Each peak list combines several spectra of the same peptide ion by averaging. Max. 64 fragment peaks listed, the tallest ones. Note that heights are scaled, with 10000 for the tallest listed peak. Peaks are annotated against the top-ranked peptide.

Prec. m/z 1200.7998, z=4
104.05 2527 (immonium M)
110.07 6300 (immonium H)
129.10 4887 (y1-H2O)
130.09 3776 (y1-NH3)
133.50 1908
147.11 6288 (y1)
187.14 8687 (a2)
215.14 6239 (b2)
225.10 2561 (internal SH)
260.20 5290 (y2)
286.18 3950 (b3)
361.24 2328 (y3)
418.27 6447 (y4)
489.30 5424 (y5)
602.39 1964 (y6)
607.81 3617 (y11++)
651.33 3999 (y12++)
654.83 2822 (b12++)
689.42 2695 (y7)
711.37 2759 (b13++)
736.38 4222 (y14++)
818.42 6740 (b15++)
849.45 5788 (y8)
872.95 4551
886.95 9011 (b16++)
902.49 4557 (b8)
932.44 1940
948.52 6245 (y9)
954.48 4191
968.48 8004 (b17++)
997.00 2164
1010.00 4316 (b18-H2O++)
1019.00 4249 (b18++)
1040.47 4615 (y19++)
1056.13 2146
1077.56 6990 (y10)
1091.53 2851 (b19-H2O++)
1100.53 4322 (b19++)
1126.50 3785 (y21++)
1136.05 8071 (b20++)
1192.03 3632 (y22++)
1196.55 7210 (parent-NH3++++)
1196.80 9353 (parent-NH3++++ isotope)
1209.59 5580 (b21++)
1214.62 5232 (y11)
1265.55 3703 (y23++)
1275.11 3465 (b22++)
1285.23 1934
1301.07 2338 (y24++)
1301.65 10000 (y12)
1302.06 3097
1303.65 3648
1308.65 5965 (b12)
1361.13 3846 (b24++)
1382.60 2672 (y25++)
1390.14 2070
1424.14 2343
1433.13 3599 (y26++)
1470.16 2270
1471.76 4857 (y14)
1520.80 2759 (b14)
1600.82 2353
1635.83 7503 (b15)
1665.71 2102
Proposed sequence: TLAAQFNRPGHDIVDHYTYAFMGDGC[Carbamidomethyl]MMEGISHEVC[Carbamidomethyl]SLAGTLK
How sure: 0.99
Lower-ranked matches: none in contention
Bonds covered: 28 of 42 | Protein: Transketolase 1 (tktA, P27302) | Species: Escherichia coli

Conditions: The sample was prepared from Escherichia coli. Precursors were fragmented using HCD.